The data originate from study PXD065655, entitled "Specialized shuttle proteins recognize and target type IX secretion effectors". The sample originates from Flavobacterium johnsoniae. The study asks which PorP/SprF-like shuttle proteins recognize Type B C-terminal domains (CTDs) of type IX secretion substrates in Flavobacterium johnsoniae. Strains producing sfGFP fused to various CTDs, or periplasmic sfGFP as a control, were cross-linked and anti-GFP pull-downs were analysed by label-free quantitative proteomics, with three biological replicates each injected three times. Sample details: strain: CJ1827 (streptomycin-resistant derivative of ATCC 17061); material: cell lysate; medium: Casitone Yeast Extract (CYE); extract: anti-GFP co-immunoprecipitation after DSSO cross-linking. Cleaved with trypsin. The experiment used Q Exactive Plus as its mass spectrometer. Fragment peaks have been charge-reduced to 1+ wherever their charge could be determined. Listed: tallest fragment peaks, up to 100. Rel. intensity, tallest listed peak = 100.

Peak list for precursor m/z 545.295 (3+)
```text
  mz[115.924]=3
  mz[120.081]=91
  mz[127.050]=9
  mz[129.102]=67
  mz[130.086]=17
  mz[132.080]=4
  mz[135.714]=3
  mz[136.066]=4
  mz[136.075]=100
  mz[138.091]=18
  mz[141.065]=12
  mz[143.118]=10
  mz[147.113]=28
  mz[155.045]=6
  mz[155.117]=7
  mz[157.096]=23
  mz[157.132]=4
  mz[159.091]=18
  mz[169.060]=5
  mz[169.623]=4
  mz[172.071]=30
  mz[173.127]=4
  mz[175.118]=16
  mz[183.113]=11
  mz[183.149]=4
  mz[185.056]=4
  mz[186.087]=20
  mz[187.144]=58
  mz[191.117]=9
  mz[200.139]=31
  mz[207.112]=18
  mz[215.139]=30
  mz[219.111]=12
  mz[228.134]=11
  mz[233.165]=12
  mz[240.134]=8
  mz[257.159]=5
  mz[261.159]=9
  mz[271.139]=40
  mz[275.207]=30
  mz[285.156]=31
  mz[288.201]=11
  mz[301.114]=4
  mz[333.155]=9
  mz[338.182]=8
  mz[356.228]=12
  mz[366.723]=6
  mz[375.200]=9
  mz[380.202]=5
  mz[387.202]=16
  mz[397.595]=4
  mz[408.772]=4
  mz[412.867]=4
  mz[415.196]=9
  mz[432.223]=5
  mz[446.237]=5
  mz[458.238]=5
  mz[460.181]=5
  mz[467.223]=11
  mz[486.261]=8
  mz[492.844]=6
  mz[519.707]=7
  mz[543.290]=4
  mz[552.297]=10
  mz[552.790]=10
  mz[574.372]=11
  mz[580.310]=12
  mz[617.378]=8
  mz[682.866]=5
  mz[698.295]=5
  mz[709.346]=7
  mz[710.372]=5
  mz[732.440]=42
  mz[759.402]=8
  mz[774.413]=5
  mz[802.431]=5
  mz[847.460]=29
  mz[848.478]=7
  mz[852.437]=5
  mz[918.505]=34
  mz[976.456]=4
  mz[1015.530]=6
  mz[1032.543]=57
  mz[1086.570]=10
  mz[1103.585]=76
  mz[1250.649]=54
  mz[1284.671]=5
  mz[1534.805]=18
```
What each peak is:
  120.081 imm(F)
  129.102 a2
  130.086 y1-NH3
  147.113 y1
  157.096 b2
  159.091 imm(W)
  172.071 internal GN
  186.087 internal AN
  191.117 internal FA-CO
  200.139 internal NL-CO
  219.111 internal FA
  228.134 internal NL
  233.165 internal LF-CO
  261.159 internal LF
  271.139 b3
  275.207 y2
  285.156 internal GNL
  301.114 internal NAD
  333.155 internal FAN
  366.723 y6²⁺
  375.200 internal NLF
  432.223 internal GNLF
  446.237 internal NLFA
  458.238 internal GTWI
  460.181 internal DGTW
  543.290 y10-H2O²⁺
  552.297 y10²⁺
  574.372 y4
  732.440 y6
  759.402 y14-NH3²⁺
  847.460 y7
  918.505 y8
  1015.530 y9-NH3
  1032.543 y9
  1086.570 y10-NH3
  1103.585 y10
  1250.649 y11
  1534.805 y14
Best match: VGNLFANADGTWIKK, probability 99%
Modifications: none
Elemental formula: C75H116N20O21
Calculated monoisotopic mass: 1632.8624 Da
Intensity explained: 62%
Backbone bonds with an ion: 12 of 14
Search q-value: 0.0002
Neutral mass: 1632.863 Da